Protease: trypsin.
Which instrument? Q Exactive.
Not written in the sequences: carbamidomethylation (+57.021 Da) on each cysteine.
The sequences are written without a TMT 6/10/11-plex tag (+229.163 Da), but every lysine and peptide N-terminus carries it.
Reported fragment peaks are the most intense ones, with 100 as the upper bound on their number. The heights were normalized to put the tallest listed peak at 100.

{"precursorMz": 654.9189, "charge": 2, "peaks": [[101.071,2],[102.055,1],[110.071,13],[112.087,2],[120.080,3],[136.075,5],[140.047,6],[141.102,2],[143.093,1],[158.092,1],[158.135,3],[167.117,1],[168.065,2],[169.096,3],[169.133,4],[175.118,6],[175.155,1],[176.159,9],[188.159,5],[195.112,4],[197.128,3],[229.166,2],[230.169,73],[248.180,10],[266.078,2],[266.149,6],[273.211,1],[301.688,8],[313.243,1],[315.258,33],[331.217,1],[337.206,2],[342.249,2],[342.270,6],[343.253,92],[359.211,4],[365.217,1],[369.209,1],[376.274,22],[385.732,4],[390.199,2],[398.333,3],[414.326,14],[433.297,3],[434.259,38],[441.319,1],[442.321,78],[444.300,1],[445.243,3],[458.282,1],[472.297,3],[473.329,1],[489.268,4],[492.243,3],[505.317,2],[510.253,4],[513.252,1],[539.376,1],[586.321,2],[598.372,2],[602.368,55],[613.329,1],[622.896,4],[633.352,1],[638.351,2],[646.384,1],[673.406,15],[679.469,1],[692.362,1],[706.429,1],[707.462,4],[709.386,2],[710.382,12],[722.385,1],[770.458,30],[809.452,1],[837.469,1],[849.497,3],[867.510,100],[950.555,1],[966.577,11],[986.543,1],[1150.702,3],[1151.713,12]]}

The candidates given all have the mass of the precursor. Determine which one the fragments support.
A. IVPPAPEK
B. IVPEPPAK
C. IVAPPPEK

Best fit: A

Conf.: high
Interpreted peaks: 102.055: E immonium; 141.102: int. PA-CO; 167.117: int. PP-CO; 169.096: int. PA; 169.133: int. VP-CO; 195.112: int. PP; 197.128: int. VP; 230.169: tag ion; 266.149: int. PPA; 315.258: a1+; 337.206: y4++; 343.253: b1+; 365.217: int. VPPA; 376.274: y1+; 385.732: y5++; 414.326: a2+; 434.259: y6++; 442.321: b2+; 492.243: int. PPAPE; 505.317: y2+; 539.376: b3+; 602.368: y3+; 673.406: y4+; 679.469: a5+; 707.462: b5+; 770.458: y5+; 849.497: y6-H2O+; 867.510: y6+; 966.577: y7+